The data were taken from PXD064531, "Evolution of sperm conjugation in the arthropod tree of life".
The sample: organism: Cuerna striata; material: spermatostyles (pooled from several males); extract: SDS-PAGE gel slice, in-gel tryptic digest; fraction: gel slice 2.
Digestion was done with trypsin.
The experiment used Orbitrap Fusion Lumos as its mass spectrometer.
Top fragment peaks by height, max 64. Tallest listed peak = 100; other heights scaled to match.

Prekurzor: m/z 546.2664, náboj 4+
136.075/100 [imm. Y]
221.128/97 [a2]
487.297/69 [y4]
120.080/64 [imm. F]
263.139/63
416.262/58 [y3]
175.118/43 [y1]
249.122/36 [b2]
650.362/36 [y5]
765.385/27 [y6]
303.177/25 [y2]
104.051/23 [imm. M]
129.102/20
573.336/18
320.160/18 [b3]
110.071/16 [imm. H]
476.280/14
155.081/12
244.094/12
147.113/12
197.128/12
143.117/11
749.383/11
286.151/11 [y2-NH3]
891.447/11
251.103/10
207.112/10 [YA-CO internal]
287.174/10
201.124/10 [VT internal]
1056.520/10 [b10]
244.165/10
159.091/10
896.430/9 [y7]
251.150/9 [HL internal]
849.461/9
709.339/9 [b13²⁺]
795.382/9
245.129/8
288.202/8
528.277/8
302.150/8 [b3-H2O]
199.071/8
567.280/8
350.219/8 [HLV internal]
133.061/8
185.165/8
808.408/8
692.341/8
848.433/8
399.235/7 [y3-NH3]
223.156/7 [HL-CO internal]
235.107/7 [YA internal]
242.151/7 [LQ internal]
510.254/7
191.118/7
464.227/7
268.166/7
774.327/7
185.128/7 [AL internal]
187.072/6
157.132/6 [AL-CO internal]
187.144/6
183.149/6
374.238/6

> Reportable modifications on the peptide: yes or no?
Yes, it bears carbamidomethylation on C7.

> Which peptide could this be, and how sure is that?
TFAAGVC(+57.02)HLVTEMDYALQR
Chance of being right: 0.99
Could also be: none

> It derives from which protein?
Uncharacterized protein (g.37811, A0A1B6FG72, Cuerna arida), residues 22 to 40 (other genes whose proteins hold it: 2).

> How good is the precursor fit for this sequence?
m/z calculated: 546.2660. Resulting error: +0.8 ppm.

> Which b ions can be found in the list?
b2, b3, b10 and b13.